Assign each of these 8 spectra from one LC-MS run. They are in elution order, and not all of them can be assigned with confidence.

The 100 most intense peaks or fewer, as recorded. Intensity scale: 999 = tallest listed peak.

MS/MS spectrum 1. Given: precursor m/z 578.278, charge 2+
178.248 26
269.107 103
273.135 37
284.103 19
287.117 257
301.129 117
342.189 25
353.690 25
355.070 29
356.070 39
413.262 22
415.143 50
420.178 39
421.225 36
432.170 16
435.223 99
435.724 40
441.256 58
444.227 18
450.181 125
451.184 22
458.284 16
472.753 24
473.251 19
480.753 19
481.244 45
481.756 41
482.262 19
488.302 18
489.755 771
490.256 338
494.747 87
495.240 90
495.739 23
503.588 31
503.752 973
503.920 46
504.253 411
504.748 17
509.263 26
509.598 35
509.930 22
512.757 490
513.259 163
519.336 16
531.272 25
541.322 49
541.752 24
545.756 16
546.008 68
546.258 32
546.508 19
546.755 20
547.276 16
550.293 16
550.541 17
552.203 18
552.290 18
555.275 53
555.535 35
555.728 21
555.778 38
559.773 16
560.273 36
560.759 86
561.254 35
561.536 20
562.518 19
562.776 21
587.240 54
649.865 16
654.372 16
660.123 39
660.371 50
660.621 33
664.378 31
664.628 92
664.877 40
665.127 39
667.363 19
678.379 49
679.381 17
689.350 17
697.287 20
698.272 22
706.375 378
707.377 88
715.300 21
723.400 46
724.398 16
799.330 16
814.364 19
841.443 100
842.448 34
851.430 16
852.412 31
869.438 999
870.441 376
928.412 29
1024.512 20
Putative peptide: ARNVQHYHM, probability 99%
Modifications: none
Bonds covered: 7 of 8
Order not shown by the fragments: A1-R2
Peak annotations: 269.11 y2-H2O, 273.14 int. HY-CO, 287.12 y2, 301.13 int. HY, 342.19 b3, 353.69 b6++, 413.26 a4, 432.17 y3-H2O, 435.22 b7++, 435.72 b7++ iso1, 441.26 b4, 450.18 y3, 451.18 y3 iso1, 494.75 b8-H2O++, 495.24 b8-NH3++, 495.74 b8-NH3++ iso1, 503.75 b8++, 504.25 b8++ iso1, 552.29 b5-NH3, 587.24 y4, 678.38 a6, 679.38 a6 iso1, 689.35 b6-NH3, 698.27 y5-NH3, 706.38 b6, 707.38 b6 iso1, 715.30 y5, 814.36 y6, 841.44 a7, 842.45 a7 iso1, 851.43 b7-H2O, 852.41 b7-NH3, 869.44 b7, 870.44 b7 iso1, 928.41 y7

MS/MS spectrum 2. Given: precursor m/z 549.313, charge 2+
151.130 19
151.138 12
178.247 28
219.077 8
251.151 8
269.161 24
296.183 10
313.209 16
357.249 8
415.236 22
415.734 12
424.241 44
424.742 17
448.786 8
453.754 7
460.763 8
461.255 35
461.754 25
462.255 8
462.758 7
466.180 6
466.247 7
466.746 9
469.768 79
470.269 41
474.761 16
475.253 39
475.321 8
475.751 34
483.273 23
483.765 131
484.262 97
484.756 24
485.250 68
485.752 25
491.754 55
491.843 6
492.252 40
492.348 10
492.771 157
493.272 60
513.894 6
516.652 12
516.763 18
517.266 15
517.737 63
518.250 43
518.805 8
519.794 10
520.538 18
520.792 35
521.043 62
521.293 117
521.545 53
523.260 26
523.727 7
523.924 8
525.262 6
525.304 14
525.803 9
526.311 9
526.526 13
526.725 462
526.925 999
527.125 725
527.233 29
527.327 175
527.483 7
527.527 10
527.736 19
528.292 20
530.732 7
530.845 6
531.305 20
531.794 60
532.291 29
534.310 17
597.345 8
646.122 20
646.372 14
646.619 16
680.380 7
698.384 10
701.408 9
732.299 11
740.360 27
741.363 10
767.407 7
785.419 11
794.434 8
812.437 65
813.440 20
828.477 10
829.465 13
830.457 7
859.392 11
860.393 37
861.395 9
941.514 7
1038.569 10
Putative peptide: RRSTLSQHL, probability 90%
Modifications: none
Bonds covered: 7 of 8
Order not shown by the fragments: L5-S6
Peak annotations: 251.15 b4++, 269.16 y2, 296.18 b2-NH3, 313.21 b2, 415.24 b7++, 415.73 b7++ iso1, 474.76 b8-H2O++, 475.25 b8-NH3++, 475.75 b8-NH3++ iso1, 483.77 b8++, 484.26 b8++ iso1, 680.38 y6-H2O, 698.38 y6, 701.41 b6, 767.41 y7-H2O, 785.42 y7, 812.44 b7-NH3, 813.44 b7-NH3 iso1, 829.47 b7, 941.51 y8

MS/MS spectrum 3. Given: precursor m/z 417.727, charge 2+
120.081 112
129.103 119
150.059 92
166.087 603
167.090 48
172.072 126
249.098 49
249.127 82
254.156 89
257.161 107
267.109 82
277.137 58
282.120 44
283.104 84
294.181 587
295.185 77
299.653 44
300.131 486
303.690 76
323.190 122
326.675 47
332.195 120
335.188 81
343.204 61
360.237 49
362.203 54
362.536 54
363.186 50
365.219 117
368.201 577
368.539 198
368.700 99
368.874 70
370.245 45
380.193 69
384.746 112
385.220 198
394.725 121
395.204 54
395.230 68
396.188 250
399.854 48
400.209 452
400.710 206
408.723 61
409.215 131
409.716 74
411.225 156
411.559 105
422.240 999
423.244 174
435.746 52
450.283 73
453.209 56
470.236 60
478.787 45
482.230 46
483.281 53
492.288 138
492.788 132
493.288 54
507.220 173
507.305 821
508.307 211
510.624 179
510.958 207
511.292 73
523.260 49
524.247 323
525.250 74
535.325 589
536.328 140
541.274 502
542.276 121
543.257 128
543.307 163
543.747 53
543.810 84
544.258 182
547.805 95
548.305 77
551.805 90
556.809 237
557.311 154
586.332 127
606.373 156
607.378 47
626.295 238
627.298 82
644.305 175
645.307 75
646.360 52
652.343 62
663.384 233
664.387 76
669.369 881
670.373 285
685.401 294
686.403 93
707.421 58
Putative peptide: GNQIGAKF, probability 99%
Modifications: none
Bonds covered: 6 of 7
Order not shown by the fragments: G1-N2
Peak annotations: 120.08 Imm-F, 166.09 y1, 167.09 y1 iso1, 172.07 b2, 257.16 int. GAK, 282.12 b3-H2O, 283.10 b3-NH3, 294.18 y2, 295.19 y2 iso1, 300.13 b3, 326.68 b7-NH3++, 332.20 y6++, 335.19 b7++, 365.22 y3, 370.25 int. IGAK, 395.20 b4-H2O, 396.19 b4-NH3, 408.72 precursor-H2O++, 409.22 precursor-NH3++, 409.72 precursor-NH3++ iso1, 422.24 y4, 423.24 y4 iso1, 453.21 b5-NH3, 470.24 b5, 523.26 b6-H2O, 524.25 b6-NH3, 525.25 b6-NH3 iso1, 535.33 y5, 536.33 y5 iso1, 541.27 b6, 542.28 b6 iso1, 646.36 y6-NH3, 652.34 b7-NH3, 663.38 y6, 664.39 y6 iso1, 669.37 b7, 670.37 b7 iso1
Probably mixed in: HEIYTVGKRF [z=3] - 267.11 b2, 380.19 b3, 450.28 y3, 507.31 y4, 543.26 b4, 606.37 y5, 644.31 b5, 707.42 y6

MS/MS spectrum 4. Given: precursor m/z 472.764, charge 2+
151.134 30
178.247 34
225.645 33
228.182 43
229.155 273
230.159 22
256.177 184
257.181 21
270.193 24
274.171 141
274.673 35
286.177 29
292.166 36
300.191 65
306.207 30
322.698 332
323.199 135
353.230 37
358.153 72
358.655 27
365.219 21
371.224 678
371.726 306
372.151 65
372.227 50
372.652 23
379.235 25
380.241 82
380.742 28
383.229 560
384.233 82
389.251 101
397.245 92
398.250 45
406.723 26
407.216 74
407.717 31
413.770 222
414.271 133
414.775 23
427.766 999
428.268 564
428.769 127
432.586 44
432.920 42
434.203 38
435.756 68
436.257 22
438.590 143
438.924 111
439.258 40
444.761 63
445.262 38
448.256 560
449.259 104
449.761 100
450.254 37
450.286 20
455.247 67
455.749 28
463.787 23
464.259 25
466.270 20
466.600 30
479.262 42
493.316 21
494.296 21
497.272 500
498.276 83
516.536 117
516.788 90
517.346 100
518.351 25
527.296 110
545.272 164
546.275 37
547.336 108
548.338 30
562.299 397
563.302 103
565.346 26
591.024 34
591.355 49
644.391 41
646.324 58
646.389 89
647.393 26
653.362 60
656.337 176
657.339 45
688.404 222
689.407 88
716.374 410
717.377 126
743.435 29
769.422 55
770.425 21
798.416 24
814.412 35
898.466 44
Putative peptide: KYGVNPGPI, probability 99%
Modifications: none
Bonds covered: 6 of 8
Order not shown by the fragments: K1-Y2, G3-V4
Peak annotations: 229.16 y2, 230.16 y2 iso1, 286.18 y3, 292.17 b2, 365.22 y4-H2O, 383.23 y4, 384.23 y4 iso1, 407.22 b8++, 407.72 b8++ iso1, 434.20 int. YGVN, 448.26 b4, 449.26 b4 iso1, 497.27 y5, 498.28 y5 iso1, 545.27 b5-NH3, 546.28 b5-NH3 iso1, 562.30 b5, 563.30 b5 iso1, 653.36 y7, 716.37 b7, 717.38 b7 iso1
Probably mixed in: RVPPPPPIA [z=2] - 256.18 b2, 300.19 y3, 353.23 b3, 397.25 y4, 450.29 b4, 494.30 y5, 547.34 b5, 591.36 y6, 644.39 b6, 688.40 y7

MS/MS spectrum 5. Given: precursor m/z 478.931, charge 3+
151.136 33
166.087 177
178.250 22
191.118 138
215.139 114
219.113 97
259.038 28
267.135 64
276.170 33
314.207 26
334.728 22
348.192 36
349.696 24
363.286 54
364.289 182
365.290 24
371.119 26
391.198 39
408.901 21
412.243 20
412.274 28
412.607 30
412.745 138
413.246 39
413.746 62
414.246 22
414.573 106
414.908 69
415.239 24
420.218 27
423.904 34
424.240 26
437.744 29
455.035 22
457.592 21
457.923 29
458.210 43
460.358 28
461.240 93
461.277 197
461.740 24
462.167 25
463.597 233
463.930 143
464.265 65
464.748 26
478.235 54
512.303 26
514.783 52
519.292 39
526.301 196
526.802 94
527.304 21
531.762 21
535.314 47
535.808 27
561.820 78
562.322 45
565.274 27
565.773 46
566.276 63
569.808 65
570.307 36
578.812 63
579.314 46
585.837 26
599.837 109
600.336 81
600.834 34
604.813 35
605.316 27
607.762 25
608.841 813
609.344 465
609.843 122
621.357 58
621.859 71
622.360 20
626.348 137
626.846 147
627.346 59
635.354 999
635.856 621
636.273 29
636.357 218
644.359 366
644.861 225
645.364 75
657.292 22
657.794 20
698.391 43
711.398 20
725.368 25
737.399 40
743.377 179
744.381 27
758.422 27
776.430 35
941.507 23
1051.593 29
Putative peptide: FAFKDKYKQIF, probability 60%; else FAFKDKYKQLF, probability 35%
Peak annotations for the first candidate: 166.09 y1, 191.12 a2, 219.11 b2, 276.17 int. FK, 349.70 y5++, 391.20 int. FKD, 514.78 b8++, 519.29 int. FKDK, 526.30 y8-H2O++, 526.80 y8-H2O++ iso1, 527.30 y8-H2O++ iso2, 569.81 b9-H2O++, 570.31 b9-H2O++ iso1, 578.81 b9++, 579.31 b9++ iso1, 599.84 y9-H2O++, 600.34 y9-H2O++ iso1, 600.83 y9-H2O++ iso2, 608.84 y9++, 609.34 y9++ iso1, 609.84 y9++ iso2, 626.35 b10-H2O++, 626.85 b10-NH3++, 627.35 b10-NH3++ iso1, 635.35 b10++, 635.86 b10++ iso1, 636.36 b10++ iso2, 644.36 y10++, 644.86 y10++ iso1, 645.36 y10++ iso2, 698.39 y5, 737.40 b6, 941.51 y7, 1051.59 y8-H2O

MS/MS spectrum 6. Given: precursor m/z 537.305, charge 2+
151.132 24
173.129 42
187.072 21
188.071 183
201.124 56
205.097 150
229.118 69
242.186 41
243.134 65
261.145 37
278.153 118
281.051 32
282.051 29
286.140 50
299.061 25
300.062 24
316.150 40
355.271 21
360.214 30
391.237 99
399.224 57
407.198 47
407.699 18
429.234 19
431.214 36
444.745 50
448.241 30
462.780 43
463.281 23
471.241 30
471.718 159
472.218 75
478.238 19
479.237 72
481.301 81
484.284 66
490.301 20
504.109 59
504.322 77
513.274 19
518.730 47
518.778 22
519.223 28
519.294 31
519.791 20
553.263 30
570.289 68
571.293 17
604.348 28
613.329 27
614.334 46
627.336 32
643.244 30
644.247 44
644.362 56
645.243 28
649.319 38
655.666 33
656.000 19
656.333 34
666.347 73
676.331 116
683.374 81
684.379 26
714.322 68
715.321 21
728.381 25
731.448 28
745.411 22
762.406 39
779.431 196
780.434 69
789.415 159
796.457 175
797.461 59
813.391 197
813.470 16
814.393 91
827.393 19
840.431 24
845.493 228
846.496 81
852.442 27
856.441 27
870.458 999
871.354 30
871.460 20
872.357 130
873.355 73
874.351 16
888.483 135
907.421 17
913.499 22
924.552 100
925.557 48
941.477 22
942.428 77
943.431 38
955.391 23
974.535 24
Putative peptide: VENNLILKM, probability 99%
Modifications: none
Bonds covered: 7 of 8
Order not shown by the fragments: N4-L5
Peak annotations: 201.12 a2, 229.12 b2, 278.15 y2, 355.27 int. ILK, 391.24 y3, 462.78 b8++, 463.28 b8++ iso1, 504.32 y4, 553.26 b5-NH3, 570.29 b5, 571.29 b5 iso1, 666.35 b6-NH3, 683.37 b6, 684.38 b6 iso1, 731.45 y6, 779.43 b7-NH3, 780.43 b7-NH3 iso1, 796.46 b7, 797.46 b7 iso1, 845.49 y7, 846.50 y7 iso1, 924.55 b8, 925.56 b8 iso1, 974.54 y8
Probably mixed in: GEVIKDDIW [z=2] - 187.07 b2, 205.10 y1, 286.14 b3, 399.22 b4, 676.33 y5, 789.42 y6, 870.46 b8, 888.48 y7

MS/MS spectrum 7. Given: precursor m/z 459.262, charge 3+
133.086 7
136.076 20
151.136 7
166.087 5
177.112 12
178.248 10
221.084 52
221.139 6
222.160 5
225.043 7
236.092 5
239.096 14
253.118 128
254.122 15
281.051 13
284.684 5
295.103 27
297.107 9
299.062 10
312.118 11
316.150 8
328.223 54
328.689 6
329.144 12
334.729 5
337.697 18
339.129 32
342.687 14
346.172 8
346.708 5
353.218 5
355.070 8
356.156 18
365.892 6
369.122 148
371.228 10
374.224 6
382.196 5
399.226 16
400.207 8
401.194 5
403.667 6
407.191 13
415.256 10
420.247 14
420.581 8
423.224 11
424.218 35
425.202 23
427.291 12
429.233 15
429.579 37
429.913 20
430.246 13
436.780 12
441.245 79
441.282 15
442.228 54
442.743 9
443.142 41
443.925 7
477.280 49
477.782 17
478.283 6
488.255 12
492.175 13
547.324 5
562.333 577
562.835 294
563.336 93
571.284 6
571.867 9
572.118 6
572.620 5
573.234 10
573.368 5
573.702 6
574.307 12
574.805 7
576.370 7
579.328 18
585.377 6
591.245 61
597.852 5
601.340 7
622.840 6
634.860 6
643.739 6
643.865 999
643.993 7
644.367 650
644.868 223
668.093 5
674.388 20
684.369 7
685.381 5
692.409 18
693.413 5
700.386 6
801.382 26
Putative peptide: GLREDLLRGIYA, probability 90%
Modifications: none
Bonds covered: 6 of 11
Order not shown by the fragments: G1-D5, G9-I10
Peak annotations: 136.08 Imm-Y, 253.12 y2, 254.12 y2 iso1, 342.69 b6++, 346.71 y6++, 399.23 b7++, 423.22 y4, 477.28 b8++, 477.78 b8++ iso1, 478.28 b8++ iso2, 562.33 b10++, 562.84 b10++ iso1, 563.34 b10++ iso2, 571.28 b5, 579.33 y5, 634.86 b11-H2O++, 643.87 b11++, 644.37 b11++ iso1, 644.87 b11++ iso2, 684.37 b6, 692.41 y6, 693.41 y6 iso1
Probably mixed in: SMSADVPLV [z=2] - 328.22 y3, 427.29 y4, 492.18 b5, 591.25 b6, 700.39 y7, 801.38 b8

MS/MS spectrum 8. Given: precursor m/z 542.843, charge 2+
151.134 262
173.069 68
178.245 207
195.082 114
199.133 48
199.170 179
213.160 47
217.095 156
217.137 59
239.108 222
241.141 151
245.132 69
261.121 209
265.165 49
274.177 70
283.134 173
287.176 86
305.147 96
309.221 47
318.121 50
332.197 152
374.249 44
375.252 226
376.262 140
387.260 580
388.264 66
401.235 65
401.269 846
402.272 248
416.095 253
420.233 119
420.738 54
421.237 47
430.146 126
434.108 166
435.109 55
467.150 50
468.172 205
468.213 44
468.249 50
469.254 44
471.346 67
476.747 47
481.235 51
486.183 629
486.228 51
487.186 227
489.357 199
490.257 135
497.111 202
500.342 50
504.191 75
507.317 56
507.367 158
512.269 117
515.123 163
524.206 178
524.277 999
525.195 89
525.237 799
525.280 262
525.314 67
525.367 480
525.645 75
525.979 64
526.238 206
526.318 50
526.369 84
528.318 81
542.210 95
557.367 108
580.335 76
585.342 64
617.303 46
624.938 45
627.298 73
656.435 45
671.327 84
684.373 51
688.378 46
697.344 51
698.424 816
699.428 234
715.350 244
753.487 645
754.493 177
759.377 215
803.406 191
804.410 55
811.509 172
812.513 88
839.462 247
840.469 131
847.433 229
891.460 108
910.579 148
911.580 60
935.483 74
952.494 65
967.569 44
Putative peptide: FALPVGLIVGV, probability 99%
Modifications: none
Bonds covered: 7 of 10
Order not shown by the fragments: F1-L3, G10-V11
Peak annotations: 274.18 y3, 332.20 b3, 387.26 y4, 388.26 y4 iso1, 500.34 y5, 528.32 b5, 557.37 y6, 585.34 b6, 656.44 y7, 698.42 b7, 699.43 b7 iso1, 753.49 y8, 754.49 y8 iso1, 811.51 b8, 812.51 b8 iso1, 910.58 b9, 911.58 b9 iso1

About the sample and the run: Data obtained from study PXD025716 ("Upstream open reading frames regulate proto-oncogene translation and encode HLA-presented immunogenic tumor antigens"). Species of origin: Homo sapiens. Experimental condition: material: CD34-enriched hematopoietic progenitor cells from mobilized blood; clinical group: benign (no hematological malignancy); extract: HLA class I peptides (W6/32 immunoaffinity); method: nano-LC-MS/MS, Orbitrap Fusion Lumos, CID, positive. Keep in mind that nobody digested this sample with a protease before measuring it. Fragmentation was done with CID.